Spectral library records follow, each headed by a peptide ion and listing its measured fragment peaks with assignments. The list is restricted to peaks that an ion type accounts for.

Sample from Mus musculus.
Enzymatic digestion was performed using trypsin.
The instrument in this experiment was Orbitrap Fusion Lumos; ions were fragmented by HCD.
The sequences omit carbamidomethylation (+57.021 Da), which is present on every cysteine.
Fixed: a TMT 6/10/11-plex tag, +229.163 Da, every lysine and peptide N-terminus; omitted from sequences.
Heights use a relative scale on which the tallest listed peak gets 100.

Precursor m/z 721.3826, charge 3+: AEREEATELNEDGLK
376.276 : 100% y1, 546.382 : 92% y3, 573.286 : 91% b8^2, 230.170 : 76% whole tag, 661.409 : 51% y4, 808.884 : 44% b12^2, 686.850 : 39% b10^2, 1145.564 : 37% b8
904.494 : 31% y6, 837.394 : 28% b13^2, 790.452 : 27% y5, 629.827 : 23% b9^2, 715.709 : 23% parent-NH3^3, 898.449 : 22% b6-NH3, 827.410 : 21% b5-NH3, 422.722 : 20% b5^2
1017.577 : 18% y7, 1117.566 : 18% a8, 1128.537 : 18% b8-NH3, 999.496 : 14% b7-NH3, 698.368 : 11% b4-NH3, 887.466 : 11% y6-NH3, 1372.691 : 10% b10, 430.250 : 10% b2
915.467 : 10% b6, 1616.765 : 9% b12, 893.939 : 9% b14^2, 1258.648 : 9% b9, 569.326 : 9% b3-NH3, 615.831 : 9% y9-NH3^2, 489.360 : 8% y2
ID confidence: 0.99

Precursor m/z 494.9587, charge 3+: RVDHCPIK
300.687 : 100% b3^2, 586.413 : 85% y3, 376.276 : 43% y1, 600.367 : 31% b3, 583.340 : 26% b3-NH3, 489.360 : 20% y2, 883.502 : 15% y5, 230.170 : 15% whole tag
746.443 : 14% y4, 369.217 : 11% b4^2, 720.399 : 10% b4-NH3, 737.426 : 10% b4, 449.232 : 9% b5^2, 133.043 : 8% imm(C(cam)), 293.710 : 7% y3^2, 497.758 : 6% b6^2
298.097 : 6% internal HC, 360.704 : 6% b4-NH3^2, 869.461 : 5% a5, 360.212 : 5% b4-H2O^2, 193.639 : 4% b1^2, 488.956 : 4% parent-H2O^3, 386.271 : 4% b1, 440.719 : 4% b5-NH3^2
554.301 : 3% b7^2, 373.726 : 3% y4^2, 468.313 : 3% b2-NH3, 485.340 : 3% b2, 897.456 : 3% b5, 1079.596 : 2% y7-H2O, 880.429 : 2% b5-NH3, 270.102 : 2% internal HC-CO
ID confidence: 0.99

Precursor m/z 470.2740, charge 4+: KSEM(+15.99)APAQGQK
511.793 : 100% b5^2 M+1, 376.276 : 96% y1, 511.291 : 92% b5^2, 475.773 : 81% b4^2, 561.356 : 69% y3, 402.255 : 62% b3^2, 230.170 : 40% whole tag, 504.334 : 29% y2
672.388 : 25% y4-NH3, 487.308 : 24% y2-NH3, 595.838 : 20% b7^2 M+1, 595.336 : 15% b7^2, 544.329 : 9% y3-NH3, 141.102 : 7% internal AP-CO, 559.818 : 7% b6^2, 689.414 : 6% y4
169.097 : 6% internal AP, 294.217 : 6% b1^2, 337.733 : 6% b2^2, 297.155 : 6% internal PAQ, 186.087 : 5% internal QG, 803.503 : 4% b3, 244.157 : 3% y2-NH3^2
ID confidence: 0.99

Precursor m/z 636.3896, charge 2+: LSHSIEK
230.170 : 100% whole tag, 705.435 : 60% y4, 929.525 : 54% y6, 376.276 : 53% y1, 343.254 : 38% b1, 505.319 : 33% y2, 430.287 : 32% b2, 842.493 : 29% y5
618.403 : 28% y3, 654.377 : 27% b4, 315.259 : 26% a1, 567.345 : 25% b3, 896.503 : 25% b6, 539.350 : 17% a3, 627.385 : 17% parent-H2O^2, 767.461 : 15% b5
225.098 : 10% internal SH, 402.292 : 8% a2, 739.465 : 7% a5, 626.383 : 7% a4, 749.450 : 6% b5-H2O, 911.515 : 6% y6-H2O, 687.424 : 5% y4-H2O, 312.130 : 5% internal SHS
412.276 : 4% b2-H2O, 487.309 : 4% y2-H2O
ID confidence: 0.99

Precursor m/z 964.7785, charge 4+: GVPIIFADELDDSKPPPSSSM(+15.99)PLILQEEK
980.045 : 100% b14^2, 875.504 : 61% y5, 230.170 : 46% whole tag, 386.260 : 37% b2, 762.420 : 37% y4, 634.361 : 33% y3, 709.481 : 31% b5, 988.587 : 26% y6
1198.724 : 25% y8, 505.319 : 25% y2, 596.397 : 23% b4, 376.276 : 21% y1, 211.144 : 17% internal PI, 971.040 : 16% b14-H2O^2, 358.265 : 16% a2, 183.149 : 14% internal PI-CO
1042.613 : 12% b8, 745.394 : 12% y4-NH3, 1573.830 : 10% a13, 856.549 : 10% b6, 1514.793 : 10% b12, 324.228 : 9% internal PII, 1028.572 : 8% b15^2, 287.192 : 8% b1
1171.655 : 8% b9, 1399.766 : 7% b11, 744.409 : 7% y4-H2O, 1256.174 : 7% b20^2, 120.081 : 6% imm(F), 927.586 : 6% b7, 445.298 : 5% internal SK, 568.402 : 5% a4
1329.690 : 5% b21^2, 1247.168 : 5% b20-H2O^2, 1959.080 : 5% b14, 616.350 : 4% y3-H2O, 466.230 : 4% internal PPPSS, 560.324 : 4% internal DSK, 1601.829 : 4% b13, 334.140 : 3% internal FAD
553.263 : 3% internal PPPSSS
ID confidence: 0.99

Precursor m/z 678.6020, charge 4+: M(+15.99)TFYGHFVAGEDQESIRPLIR
781.409 : 100% b5-CH4SO, 742.899 : 72% y13^2 M+1, 845.407 : 70% b5, 792.433 : 58% y14^2 M+1, 175.119 : 44% y1, 742.398 : 43% y13^2, 556.834 : 42% y9^2 M+1, 791.931 : 40% y14^2
556.333 : 36% y9^2, 120.081 : 35% imm(F), 498.340 : 35% y4, 837.531 : 26% y7-NH3, 561.324 : 25% b3-CH4SO, 460.240 : 23% b2-H2O, 724.387 : 22% b4-CH4SO, 788.386 : 20% b4
136.076 : 19% imm(Y), 491.737 : 19% b6^2, 625.322 : 18% b3, 865.465 : 18% y15^2, 230.170 : 17% whole tag, 637.415 : 16% y5-NH3, 706.879 : 14% y12^2, 967.577 : 13% y8-NH3 M+1
966.574 : 13% y8-NH3, 427.782 : 12% y7^2, 414.255 : 10% b2-CH4SO, 613.846 : 10% y10^2, 481.313 : 8% y4-NH3, 918.469 : 8% b6-CH4SO, 373.136 : 7% internal EDQ, 547.825 : 7% y9-NH3^2
750.499 : 7% y6-NH3, 258.108 : 6% internal AGE
ID confidence: 0.99